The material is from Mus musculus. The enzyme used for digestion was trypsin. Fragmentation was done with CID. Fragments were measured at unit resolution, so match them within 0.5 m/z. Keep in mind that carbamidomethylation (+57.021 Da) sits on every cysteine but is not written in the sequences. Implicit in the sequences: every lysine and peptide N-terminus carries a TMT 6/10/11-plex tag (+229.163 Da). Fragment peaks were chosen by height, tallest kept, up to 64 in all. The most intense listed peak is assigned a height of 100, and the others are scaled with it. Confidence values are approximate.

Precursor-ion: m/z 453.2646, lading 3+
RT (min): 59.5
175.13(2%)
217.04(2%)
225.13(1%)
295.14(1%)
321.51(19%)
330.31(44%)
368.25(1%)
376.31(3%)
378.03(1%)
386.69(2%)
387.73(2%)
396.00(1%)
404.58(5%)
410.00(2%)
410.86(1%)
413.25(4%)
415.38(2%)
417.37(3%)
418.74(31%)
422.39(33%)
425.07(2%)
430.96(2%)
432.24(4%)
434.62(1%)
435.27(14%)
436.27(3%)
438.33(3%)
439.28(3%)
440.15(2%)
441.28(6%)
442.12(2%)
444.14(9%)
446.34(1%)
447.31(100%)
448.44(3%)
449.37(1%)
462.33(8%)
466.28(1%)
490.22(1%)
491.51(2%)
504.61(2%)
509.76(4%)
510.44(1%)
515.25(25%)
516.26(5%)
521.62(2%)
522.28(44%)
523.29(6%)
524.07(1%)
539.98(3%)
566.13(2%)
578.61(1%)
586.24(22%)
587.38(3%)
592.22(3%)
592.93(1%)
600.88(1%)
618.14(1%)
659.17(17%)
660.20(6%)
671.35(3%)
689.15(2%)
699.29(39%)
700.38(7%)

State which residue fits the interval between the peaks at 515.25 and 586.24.
Gap: 70.99 | Match: alanine (A) | Residue mass: 71.04

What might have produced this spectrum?
GIDAIHSIFR
Match confidence: very high, 99%

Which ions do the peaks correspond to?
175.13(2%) unassigned
217.04(2%) unassigned
225.13(1%) unassigned
295.14(1%) unassigned
321.51(19%) y5-H2O++ or y5-NH3++
330.31(44%) y5++
368.25(1%) unassigned
376.31(3%) unassigned
378.03(1%) unassigned
386.69(2%) unassigned
387.73(2%) unassigned
396.00(1%) unassigned
404.58(5%) unassigned
410.00(2%) unassigned
410.86(1%) unassigned
413.25(4%) unassigned
415.38(2%) unassigned
417.37(3%) unassigned
418.74(31%) b6++
422.39(33%) y7++
425.07(2%) unassigned
430.96(2%) unassigned
432.24(4%) unassigned
434.62(1%) unassigned
435.27(14%) y3
436.27(3%) y3 isotope
438.33(3%) unassigned
439.28(3%) unassigned
440.15(2%) unassigned
441.28(6%) unassigned
442.12(2%) unassigned
444.14(9%) unassigned
446.34(1%) unassigned
447.31(100%) prec-H2O+++
448.44(3%) unassigned
449.37(1%) unassigned
462.33(8%) b7++
466.28(1%) unassigned
490.22(1%) unassigned
491.51(2%) unassigned
504.61(2%) unassigned
509.76(4%) unassigned
510.44(1%) unassigned
515.25(25%) b3
516.26(5%) b3 isotope
521.62(2%) unassigned
522.28(44%) y4
523.29(6%) y4 isotope
524.07(1%) unassigned
539.98(3%) unassigned
566.13(2%) unassigned
578.61(1%) unassigned
586.24(22%) b4
587.38(3%) b4 isotope
592.22(3%) b9++
592.93(1%) unassigned
600.88(1%) unassigned
618.14(1%) unassigned
659.17(17%) y5
660.20(6%) y5 isotope
671.35(3%) unassigned
689.15(2%) unassigned
699.29(39%) b5
700.38(7%) b5 isotope

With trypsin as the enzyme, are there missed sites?
Zero missed sites.